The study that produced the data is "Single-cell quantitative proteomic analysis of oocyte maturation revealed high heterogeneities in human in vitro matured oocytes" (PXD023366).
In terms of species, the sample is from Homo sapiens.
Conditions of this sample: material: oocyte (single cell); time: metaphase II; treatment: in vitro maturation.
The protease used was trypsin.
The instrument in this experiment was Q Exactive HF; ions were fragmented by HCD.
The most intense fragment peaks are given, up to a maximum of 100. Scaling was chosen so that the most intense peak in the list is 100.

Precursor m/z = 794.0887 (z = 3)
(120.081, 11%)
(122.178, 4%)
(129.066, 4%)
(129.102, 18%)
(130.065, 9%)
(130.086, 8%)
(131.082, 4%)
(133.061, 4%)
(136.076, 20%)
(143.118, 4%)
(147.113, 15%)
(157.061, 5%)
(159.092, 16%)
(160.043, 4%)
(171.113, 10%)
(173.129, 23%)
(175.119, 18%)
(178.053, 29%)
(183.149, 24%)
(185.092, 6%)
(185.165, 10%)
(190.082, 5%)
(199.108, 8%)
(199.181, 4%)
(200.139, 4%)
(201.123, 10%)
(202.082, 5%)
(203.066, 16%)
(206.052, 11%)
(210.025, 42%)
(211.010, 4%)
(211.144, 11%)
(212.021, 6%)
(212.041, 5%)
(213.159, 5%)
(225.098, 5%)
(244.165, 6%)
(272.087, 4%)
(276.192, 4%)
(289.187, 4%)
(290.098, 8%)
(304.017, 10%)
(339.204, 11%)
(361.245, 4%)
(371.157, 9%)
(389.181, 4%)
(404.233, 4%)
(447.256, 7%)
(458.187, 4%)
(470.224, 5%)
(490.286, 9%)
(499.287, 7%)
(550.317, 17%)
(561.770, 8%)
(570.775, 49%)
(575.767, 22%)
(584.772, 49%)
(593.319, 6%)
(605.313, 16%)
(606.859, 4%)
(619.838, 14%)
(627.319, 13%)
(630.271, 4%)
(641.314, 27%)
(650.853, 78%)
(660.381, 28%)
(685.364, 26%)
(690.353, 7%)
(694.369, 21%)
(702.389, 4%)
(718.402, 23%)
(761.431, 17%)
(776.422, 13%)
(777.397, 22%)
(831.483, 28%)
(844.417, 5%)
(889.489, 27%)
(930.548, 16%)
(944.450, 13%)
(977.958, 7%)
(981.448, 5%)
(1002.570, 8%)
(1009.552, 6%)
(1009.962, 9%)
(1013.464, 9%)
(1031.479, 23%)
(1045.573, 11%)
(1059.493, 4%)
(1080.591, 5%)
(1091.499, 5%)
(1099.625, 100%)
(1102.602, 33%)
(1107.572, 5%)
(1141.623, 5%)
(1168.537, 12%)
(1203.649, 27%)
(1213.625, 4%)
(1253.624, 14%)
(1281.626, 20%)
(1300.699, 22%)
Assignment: VAEDRFPESHLPIQTPGAFLR (prob. 99%)
Chemical formula: C108H166N30O31; Precursor error: +4.5 ppm; Matched intensity: 34%; Backbone bonds with an ion: 11 of 20; Organism: Homo sapiens; Measured neutral mass: 2379.244 Da; Cleavage: one end was not made by the enzyme; Order taken from the database: V1-A2, D4-E8, P16-L20
Fragment annotation: 120.08 F immonium, 143.12 a2+, 171.11 b2+, 175.12 y1+, 339.20 internal PIQ, 550.32 y10++, 575.77 b10-H2O++, 584.77 b10++, 606.86 y11++, 641.31 b11++, 660.38 y6+, 694.37 y18+++, 761.43 y7+, 889.49 y8+, 944.45 b8+, 1002.57 y9+, 1013.46 b9-H2O+, 1031.48 b9+, 1099.63 y10+, 1168.54 b10+, 1253.62 a11+, 1281.63 b11+